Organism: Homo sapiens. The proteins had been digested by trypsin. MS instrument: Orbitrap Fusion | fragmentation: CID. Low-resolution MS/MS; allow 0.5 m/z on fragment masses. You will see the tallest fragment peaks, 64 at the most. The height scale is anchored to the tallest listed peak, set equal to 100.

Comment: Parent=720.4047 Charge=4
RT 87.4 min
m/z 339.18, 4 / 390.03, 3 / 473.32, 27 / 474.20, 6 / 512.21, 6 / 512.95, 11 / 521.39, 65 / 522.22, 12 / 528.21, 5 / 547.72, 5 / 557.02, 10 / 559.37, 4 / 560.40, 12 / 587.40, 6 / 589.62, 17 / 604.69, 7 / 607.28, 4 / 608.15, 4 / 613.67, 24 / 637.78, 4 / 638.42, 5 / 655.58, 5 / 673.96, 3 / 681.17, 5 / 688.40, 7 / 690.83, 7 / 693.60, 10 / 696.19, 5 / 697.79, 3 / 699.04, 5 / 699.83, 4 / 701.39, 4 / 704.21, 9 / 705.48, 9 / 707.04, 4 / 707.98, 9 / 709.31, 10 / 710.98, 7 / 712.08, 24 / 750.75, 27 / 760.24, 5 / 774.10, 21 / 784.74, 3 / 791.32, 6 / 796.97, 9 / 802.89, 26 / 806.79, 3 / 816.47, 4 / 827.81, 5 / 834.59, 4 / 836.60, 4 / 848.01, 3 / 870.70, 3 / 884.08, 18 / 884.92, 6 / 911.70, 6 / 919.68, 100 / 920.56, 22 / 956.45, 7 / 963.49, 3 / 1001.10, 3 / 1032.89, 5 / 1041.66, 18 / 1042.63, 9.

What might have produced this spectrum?
(+229.16)-APQAGAHTPLTPQPGLAPQQQSPK(+229.16), 0.99

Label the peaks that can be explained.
{"919.68": "b_17++", "521.39": "y_7++", "750.75": "b_13++", "473.32": "y_2", "802.89": "y_13++", "1041.66": "y_7", "884.08": "b_16++", "560.40": "y_3", "557.02": "y_8++", "1042.63": "y_7 13C", "688.40": "y_4", "474.20": "y_2 13C", "816.47": "y_5", "963.49": "b_8"}

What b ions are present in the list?
b8, b13, b16 and b17.

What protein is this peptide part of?
Granule associated Rac and RHOG effector protein 1 (GARRE1, O15063), residues 702 to 725.

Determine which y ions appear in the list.
y2, y3, y4, y5, y7, y8 and y13.